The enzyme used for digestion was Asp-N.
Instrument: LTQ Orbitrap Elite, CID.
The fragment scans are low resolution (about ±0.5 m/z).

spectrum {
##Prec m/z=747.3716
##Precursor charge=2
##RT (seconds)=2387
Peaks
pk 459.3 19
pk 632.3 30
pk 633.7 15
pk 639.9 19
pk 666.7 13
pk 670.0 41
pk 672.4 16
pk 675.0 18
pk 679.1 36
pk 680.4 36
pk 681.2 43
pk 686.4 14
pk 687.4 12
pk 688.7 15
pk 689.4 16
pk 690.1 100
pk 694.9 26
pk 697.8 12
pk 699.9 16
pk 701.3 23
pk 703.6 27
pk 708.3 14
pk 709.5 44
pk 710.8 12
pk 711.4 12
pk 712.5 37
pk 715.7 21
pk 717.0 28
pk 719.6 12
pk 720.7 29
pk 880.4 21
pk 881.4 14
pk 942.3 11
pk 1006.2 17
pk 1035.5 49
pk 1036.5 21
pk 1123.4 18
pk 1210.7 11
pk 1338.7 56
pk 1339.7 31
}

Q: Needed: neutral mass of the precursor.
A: The calculation (m/z − 1.00728) × 2 returns 1492.729 Da.

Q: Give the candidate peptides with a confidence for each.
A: DTKNPEKYFSKH
P(correct): 0.99
Other possibilities: -

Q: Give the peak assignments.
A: y11 2+ 690.1; b11 1338.7; y8 1035.5; y5 681.2; b11 2+ 670.0; b11 M+1 1339.7; y8 M+1 1036.5; b4 459.3; b9 1123.4; b10 1210.7

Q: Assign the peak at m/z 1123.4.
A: The peak at m/z 1123.4 is assigned to b9, which represents the first 9 residues (DTKNPEKYF), charge 1+.

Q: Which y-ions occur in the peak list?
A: y5, y8 and y11.